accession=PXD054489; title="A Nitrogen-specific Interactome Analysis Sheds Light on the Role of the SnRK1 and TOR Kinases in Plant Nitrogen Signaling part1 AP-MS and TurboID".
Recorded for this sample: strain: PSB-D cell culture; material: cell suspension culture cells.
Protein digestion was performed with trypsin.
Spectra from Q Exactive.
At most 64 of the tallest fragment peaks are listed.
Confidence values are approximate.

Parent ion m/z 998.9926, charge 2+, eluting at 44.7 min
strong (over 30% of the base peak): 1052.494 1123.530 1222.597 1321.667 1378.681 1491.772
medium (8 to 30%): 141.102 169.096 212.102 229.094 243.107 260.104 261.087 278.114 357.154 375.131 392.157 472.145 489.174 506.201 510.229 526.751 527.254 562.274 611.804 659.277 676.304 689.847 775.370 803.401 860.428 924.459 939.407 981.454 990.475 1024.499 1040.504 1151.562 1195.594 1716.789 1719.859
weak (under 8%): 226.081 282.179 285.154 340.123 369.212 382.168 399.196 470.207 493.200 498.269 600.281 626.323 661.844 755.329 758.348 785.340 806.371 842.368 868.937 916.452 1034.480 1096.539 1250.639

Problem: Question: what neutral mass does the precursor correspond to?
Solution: 1995.971 Da, from (m/z − 1.00728) × 2.

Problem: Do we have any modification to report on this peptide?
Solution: Modifications to report: none.

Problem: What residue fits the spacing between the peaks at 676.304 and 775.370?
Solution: Difference 99.066, in line with valine (V) (residue mass 99.068).

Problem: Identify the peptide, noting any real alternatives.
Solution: APLSGNMMHIAVVGINNQM
Confidence: confident

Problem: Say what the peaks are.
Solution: b(13) (1321.67); b(12) (1222.60); b(11) (1123.53); b(10) (1052.49); b(15) (1491.77); b(14) (1378.68); b(9) (939.41); b(14)++ (689.85); prec-NH3++ (990.48); b(11)++ (562.27); y(7) (775.37); y(4)-NH3 (489.17); y(2)-H2O (260.10); internal NQ (243.11); y(2) (278.11); b(18)++ (924.46); y(6)-NH3 (659.28); b(2) (169.10); b(17)++ (860.43); y(4) (506.20); b(17) (1719.86); y(3) (392.16); b(12)++ (611.80); y(2)-NH3 (261.09); y(6) (676.30); a(10) (1024.50); y(3)-NH3 (375.13); b(10)++ (526.75); a(2) (141.10); y(7)-NH3 (758.35); internal GINN (399.20); b(10)-H2O (1034.48); b(4) (369.21); y(15)-NH3++ (806.37); internal GIN (285.15); b(9)++ (470.21); internal PLSGNM (600.28); b(3) (282.18)

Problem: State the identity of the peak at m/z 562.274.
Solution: m/z 562.274 is labelled b(11)++, which refers to the first 11 residues (APLSGNMMHIA), charge 2+.

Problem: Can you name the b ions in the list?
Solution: b2, b3, b4, b9, b10, b11, b12, b13, b14, b15, b17 and b18.

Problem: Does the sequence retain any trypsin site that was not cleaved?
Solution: No.

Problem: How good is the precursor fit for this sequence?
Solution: Theoretical m/z = 998.9919, thus error = +0.7 ppm.